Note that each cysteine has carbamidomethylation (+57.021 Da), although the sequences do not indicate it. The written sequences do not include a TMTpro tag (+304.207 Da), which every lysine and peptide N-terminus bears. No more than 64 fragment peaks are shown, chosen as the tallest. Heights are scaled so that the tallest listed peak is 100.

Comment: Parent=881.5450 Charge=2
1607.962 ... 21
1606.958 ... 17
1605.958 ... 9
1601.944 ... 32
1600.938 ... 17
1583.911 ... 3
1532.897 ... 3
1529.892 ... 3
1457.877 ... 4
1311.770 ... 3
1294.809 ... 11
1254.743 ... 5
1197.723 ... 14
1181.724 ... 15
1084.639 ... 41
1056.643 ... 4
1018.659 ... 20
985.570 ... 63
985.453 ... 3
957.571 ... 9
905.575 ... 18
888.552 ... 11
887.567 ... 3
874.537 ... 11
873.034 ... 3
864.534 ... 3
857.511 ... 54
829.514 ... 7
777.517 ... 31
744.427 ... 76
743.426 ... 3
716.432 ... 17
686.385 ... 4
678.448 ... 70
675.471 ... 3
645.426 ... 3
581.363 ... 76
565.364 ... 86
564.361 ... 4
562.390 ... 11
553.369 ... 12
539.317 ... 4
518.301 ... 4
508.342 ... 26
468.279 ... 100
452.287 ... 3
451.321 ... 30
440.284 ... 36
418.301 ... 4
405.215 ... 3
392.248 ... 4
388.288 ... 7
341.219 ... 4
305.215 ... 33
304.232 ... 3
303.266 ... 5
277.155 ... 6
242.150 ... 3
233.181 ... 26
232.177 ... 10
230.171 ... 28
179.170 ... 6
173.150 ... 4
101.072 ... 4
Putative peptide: YLYLQVLGGK (confidence 99%)
PTMs: only the fixed ones; Formula: C72[13C]14H138N14[15N]4O20; Precursor mass error: +3.9 ppm; Cleavages seen: 9 of 9; Taxon: Homo sapiens
Matched peaks: 101.072 [immonium Q], 242.150 [internal LQ], 277.155 [internal LY], 305.215 [cleaved tag], 341.219 [internal LQV], 405.215 [internal YLQ], 440.284 [a1], 451.321 [y1], 468.279 [b1], 508.342 [y2], 518.301 [internal LYLQ], 553.369 [a2], 565.364 [y3], 581.363 [b2], 678.448 [y4], 716.432 [a3], 744.427 [b3], 777.517 [y5], 829.514 [a4], 857.511 [b4], 873.034 [prec-NH3^2+], 888.552 [y6-NH3], 905.575 [y6], 957.571 [a5], 985.570 [b5], 1018.659 [y7], 1056.643 [a6], 1084.639 [b6], 1181.724 [y8], 1197.723 [b7], 1254.743 [b8], 1294.809 [y9], 1311.770 [b9]

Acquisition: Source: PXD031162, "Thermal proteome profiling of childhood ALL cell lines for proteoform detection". Organism of origin: Homo sapiens. Recorded for this sample: material: cells; health: childhood B cell precursor acute lymphoblastic leukemia; extract: soluble protein after heat treatment; fraction: 56. The digesting enzyme was trypsin. For these measurements the instrument was Q Exactive HF and fragmentation was done by HCD.